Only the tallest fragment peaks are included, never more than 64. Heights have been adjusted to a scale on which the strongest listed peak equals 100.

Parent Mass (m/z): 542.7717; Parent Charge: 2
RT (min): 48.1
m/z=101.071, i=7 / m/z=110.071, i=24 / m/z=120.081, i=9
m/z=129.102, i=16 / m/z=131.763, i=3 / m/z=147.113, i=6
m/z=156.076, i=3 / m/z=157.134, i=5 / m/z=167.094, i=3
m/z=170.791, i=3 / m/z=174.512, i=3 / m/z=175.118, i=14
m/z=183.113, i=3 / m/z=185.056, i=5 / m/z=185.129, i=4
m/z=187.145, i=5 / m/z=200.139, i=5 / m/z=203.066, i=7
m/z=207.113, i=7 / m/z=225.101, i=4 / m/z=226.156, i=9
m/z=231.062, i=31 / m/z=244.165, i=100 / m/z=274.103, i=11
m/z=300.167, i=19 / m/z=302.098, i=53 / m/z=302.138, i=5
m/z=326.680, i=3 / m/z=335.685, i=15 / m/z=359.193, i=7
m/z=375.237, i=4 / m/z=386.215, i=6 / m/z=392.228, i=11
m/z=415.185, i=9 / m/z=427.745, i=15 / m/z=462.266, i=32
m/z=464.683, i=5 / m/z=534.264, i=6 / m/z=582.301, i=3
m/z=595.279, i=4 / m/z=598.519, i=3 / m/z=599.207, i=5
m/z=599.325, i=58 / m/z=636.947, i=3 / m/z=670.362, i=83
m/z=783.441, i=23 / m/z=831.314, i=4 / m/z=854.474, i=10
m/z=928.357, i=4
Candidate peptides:
1. DDALAHSSIR (99%)
Mods: none; Elemental formula: C44H73N15O17; Calculated monoisotopic mass: 1083.5309 Da; Precursor mass error: -1.9 ppm; Bonds covered: 7 of 9; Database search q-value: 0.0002; Protein match: Cysteine desulfurase, mitochondrial (NFS1, P25374); Residues: 438-447; Species: Saccharomyces cerevisiae; Measured neutral mass: 1083.529 Da; Residues whose order the peaks leave open: S8-I9
Fragment annotation:
| m/z | ion |
|---|---|
| 110.071 | H immonium |
| 157.134 | internal-AL-28 |
| 175.118 | y1 |
| 185.129 | internal-AL |
| 203.066 | a2 |
| 231.062 | b2 |
| 274.103 | a3 |
| 300.167 | y5(2+) |
| 302.098 | b3 |
| 326.680 | y6-18(2+) |
| 335.685 | y6(2+) |
| 375.237 | y3 |
| 392.228 | y7(2+) |
| 415.185 | b4 |
| 427.745 | y8(2+) |
| 462.266 | y4 |
| 534.264 | prec-17(2+) |
| 582.301 | y5-17 |
| 599.325 | y5 |
| 670.362 | y6 |
| 783.441 | y7 |
| 854.474 | y8 |

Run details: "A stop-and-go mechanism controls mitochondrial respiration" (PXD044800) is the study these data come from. Sample species: Saccharomyces cerevisiae. The proteins were cleaved with trypsin. Data acquired on Orbitrap Exploris 480.